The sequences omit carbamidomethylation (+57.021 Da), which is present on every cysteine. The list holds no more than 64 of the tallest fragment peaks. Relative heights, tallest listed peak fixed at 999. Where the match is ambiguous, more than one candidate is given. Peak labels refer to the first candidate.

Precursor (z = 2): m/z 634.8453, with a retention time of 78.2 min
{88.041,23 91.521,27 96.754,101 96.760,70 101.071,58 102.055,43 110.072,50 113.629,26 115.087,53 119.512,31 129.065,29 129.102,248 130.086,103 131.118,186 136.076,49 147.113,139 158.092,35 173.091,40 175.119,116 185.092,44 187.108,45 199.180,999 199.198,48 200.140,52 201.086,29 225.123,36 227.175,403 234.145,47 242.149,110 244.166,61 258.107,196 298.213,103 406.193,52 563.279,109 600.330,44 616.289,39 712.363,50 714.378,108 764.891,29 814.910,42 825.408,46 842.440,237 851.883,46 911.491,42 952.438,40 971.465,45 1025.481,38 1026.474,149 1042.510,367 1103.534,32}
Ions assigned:
ion	m/z
y1	147.113
y2	244.166
y6	600.330
y7	714.378
y9	842.440
y10	971.465
y11	1042.510
b2	227.175
b3	298.213
y1-H2O	129.102
y1-NH3	130.086
y9-NH3	825.408
y11-NH3	1025.481
a2	199.180
internal-GA-CO	101.071
internal-GA	129.065
internal-AE-CO	173.091
internal-AE	201.086
internal-AEG	258.107
E immonium	102.055
Top candidate: IIAEGANGPTTPK [99%]
Modified residues: none
Formula: C55H93N15O19
Calculated mass: 1267.6772 Da
Explained intensity: 65%
Bonds covered: 7 of 12
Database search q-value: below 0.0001
Protein: Glutamate dehydrogenase (TRIADDRAFT_36699, B3SB32)
Location: 351-363

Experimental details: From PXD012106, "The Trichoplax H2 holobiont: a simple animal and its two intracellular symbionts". The sample under study is from Trichoplax sp. H2. Sample conditions: material: whole animals. Proteolysis was carried out with trypsin. How were the spectra acquired? On Q Exactive, using HCD.